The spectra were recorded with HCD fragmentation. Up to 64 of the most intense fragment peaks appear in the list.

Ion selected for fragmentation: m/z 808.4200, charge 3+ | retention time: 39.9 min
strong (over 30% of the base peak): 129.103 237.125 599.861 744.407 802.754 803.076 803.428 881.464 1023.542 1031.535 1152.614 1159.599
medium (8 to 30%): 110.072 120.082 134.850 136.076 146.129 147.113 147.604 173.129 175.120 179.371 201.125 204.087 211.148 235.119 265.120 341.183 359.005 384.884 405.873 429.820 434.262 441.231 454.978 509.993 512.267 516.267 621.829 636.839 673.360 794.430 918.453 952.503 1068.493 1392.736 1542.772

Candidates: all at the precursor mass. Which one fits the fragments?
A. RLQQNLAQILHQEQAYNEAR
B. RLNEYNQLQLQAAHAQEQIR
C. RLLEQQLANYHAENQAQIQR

Option B. Ion matches (b and y): 1 for A, 15 for B and 1 for C.

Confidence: 99%
Explained peaks: {"y1": 175.120, "y5": 673.360, "y6": 744.407, "y7": 881.464, "y7++": 441.231, "y8": 952.503, "y9": 1023.542, "y9++": 512.267, "y12": 1392.736, "b7": 918.453, "b8": 1031.535, "b8++": 516.267, "b9": 1159.599, "b10++": 636.839, "b13": 1542.772, "precursor-NH3+++": 802.754, "H immonium": 110.072, "Y immonium": 136.076}